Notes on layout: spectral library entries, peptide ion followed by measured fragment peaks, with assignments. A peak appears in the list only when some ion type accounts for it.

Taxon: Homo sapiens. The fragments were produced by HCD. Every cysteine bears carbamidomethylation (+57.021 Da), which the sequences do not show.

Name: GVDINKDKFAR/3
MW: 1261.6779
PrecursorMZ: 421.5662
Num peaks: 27
120.080 4 Imm-F
129.102 100 a2+
157.097 9 b2+
175.119 26 y1+
187.108 10 internal-VD-CO
201.123 51 internal-DI-CO
215.102 3 internal-VD
229.118 6 internal-DI
243.145 5 internal-NK
246.156 5 y2+
272.123 4 b3+
358.172 3 internal-NKD
382.723 6 y6++
393.224 18 y3+
431.231 12 y7-NH3++
439.745 26 y7++
487.773 4 y8-NH3++
496.288 12 y8++
521.319 25 y4+
536.279 2 b10-NH3++
545.287 8 y9-NH3++
553.800 26 y9++
619.314 2 y5-NH3+
636.345 34 y5+
764.440 16 y6+
861.453 9 y7-NH3+
878.482 21 y7+
Match confidence: almost certain, 99%

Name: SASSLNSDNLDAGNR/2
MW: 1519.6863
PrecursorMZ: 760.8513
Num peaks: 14
131.081 18 a2+
159.077 38 b2+
175.119 12 y1+
228.099 7 b3-H2O+
228.136 7 internal-LN
315.131 30 b4-H2O+
346.185 18 y3+
417.221 92 y4+
532.251 55 y5+
645.340 32 y6+
874.408 43 y8+
961.437 85 y9+
1058.455 39 y10-NH3+
1075.476 100 y10+
Match confidence: almost certain, 99%

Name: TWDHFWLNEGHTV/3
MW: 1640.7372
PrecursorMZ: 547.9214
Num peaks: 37
102.056 2 Imm-E
110.072 33 Imm-H
120.082 100 Imm-F
159.093 27 Imm-W
195.089 6 internal-GH
207.114 17 y4++
219.135 3 y2+
225.100 5 internal-DH-CO
253.095 16 internal-DH
260.141 21 a2+
285.136 2 internal-HF
288.137 5 b2+
296.137 3 internal-GHT
324.132 3 internal-EGH
338.185 4 y3-H2O+
356.195 7 y3+
395.206 6 y4-H2O+
400.164 6 internal-DHF
413.216 4 y4+
438.176 5 internal-NEGH
512.228 3 a4+
524.249 4 y5-H2O+
540.224 6 b4+
542.260 6 y5+
586.245 5 internal-WDHF
638.293 6 y6-H2O+
639.274 4 y6-NH3+
656.304 16 y6+
659.299 6 a5+
687.295 13 b5+
751.379 3 y7-H2O+
769.391 5 y7+
845.383 3 a6+
873.374 10 b6+
955.471 3 y8+
986.460 2 b7+
1102.542 2 y9+
Match confidence: almost certain, 99%